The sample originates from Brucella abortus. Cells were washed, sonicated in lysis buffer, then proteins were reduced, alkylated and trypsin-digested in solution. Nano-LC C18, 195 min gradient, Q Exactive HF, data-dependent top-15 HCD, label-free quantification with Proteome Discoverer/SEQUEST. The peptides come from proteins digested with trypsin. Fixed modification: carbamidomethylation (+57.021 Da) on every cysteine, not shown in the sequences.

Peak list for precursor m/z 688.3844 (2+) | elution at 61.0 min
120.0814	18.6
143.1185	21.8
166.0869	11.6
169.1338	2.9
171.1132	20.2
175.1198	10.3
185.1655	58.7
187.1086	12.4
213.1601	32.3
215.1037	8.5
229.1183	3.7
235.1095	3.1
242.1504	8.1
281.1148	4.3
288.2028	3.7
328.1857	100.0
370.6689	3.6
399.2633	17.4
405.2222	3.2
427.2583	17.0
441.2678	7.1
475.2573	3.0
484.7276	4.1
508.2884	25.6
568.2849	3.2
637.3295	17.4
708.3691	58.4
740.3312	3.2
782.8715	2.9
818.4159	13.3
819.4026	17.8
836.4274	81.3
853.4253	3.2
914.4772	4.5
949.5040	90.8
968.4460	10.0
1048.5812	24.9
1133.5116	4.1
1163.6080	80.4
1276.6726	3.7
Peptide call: VLDVLQAEGYIR
Match confidence: 99%
Molecular formula: C62H102N16O19
Calculated mass: 1374.7507 Da
Intensity explained: 85%
Bond coverage: 10 of 11
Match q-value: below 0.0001
Precursor neutral mass: 1374.754 Da
Residues whose order the peaks leave open: G9-Y10
Fragment assignments:
175.12 y1
185.17 a2
187.11 internal-DV-CO
213.16 b2
215.10 internal-DV
229.12 internal-LD
242.15 internal-LQ
288.20 y2
328.19 b3
399.26 a4
427.26 b4
441.27 internal-LDVL
475.26 y8 2+
508.29 y4
637.33 y5
708.37 y6
818.42 y7-H2O
819.40 y7-NH3
836.43 y7
949.50 y8
1048.58 y9
1163.61 y10
1276.67 y11